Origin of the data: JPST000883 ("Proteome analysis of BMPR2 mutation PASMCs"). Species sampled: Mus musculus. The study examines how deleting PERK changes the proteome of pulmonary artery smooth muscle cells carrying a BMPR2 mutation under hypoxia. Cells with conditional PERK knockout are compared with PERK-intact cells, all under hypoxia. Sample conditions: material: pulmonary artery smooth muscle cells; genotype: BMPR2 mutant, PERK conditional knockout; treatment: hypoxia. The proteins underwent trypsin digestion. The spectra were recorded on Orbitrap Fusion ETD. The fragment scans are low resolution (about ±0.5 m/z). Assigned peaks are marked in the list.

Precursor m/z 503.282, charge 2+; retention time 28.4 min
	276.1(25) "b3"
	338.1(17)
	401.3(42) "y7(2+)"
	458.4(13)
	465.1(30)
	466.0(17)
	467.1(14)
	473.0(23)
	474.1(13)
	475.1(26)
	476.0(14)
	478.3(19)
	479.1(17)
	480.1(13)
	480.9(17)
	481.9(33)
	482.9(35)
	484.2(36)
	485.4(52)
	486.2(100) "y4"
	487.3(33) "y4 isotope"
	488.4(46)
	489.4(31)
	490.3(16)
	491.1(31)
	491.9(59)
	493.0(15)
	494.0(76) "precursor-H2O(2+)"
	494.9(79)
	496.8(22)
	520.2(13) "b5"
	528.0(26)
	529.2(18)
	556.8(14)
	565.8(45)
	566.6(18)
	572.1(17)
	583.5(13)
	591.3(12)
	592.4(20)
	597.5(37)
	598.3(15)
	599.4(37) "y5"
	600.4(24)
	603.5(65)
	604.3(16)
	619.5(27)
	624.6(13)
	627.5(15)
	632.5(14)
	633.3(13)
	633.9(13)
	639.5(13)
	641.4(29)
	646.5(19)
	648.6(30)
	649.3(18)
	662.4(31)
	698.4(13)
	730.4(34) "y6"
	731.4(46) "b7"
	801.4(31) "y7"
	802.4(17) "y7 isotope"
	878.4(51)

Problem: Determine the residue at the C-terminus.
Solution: It is lysine (K).

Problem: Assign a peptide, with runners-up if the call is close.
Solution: GFAMLPNKK
Confidence: 0.99

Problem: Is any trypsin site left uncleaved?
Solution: Number missed: 1, directly after K8.

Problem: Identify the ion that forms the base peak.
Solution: What appears at m/z 486.2 is y4, namely the last 4 residues (PNKK), charge 1+.

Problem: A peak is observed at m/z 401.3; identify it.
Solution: The ion observed at m/z 401.3 is y7(2+). It represents the last 7 residues (AMLPNKK), charge 2+.